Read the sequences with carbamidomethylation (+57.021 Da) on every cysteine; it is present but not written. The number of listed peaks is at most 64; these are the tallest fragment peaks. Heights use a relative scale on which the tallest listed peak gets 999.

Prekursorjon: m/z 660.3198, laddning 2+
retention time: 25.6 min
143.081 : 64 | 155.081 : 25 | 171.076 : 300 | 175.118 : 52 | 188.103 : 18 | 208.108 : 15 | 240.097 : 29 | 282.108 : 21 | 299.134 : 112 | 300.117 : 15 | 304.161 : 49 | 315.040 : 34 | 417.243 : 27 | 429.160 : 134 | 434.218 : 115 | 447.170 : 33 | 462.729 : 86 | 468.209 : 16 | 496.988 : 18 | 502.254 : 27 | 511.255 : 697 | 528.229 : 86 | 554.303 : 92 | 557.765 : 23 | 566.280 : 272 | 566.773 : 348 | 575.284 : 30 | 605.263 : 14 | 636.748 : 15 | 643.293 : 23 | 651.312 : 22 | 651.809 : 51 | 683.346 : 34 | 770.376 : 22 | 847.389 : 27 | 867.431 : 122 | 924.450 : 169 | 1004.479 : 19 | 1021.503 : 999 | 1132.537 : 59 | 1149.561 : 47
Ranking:
1. [Acetyl]-QQPGPSEHIER - 0.99
Modified residues: acetylation on the N-terminus
Error: -1.2 ppm
Taxon: Homo sapiens
Measured neutral mass: 1318.625 Da
Assignments:
  1021.503 y9
  511.255 y9++
  566.773 y10-NH3++
  171.076 b1
  566.280 y10-H2O++
  924.450 y8
  867.431 y7
  434.218 y7++
  299.134 b2
  554.303 y4
  462.729 y8++
  143.081 a1
  1132.537 y10-NH3
  175.118 y1
  651.809 precursor-NH3++
  304.161 y2
  1149.561 y10
  683.346 y5
  575.284 y10++
  417.243 y3
  502.254 y9-H2O++
  155.081 int(PG)
  651.312 precursor-H2O++
  770.376 y6
  282.108 b2-NH3
  1004.479 y9-NH3
  468.209 int(PGPSE)
  605.263 int(PGPSEH)

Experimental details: The sample under study is from Homo sapiens. The digest was prepared with trypsin. How were the ions fragmented? By HCD.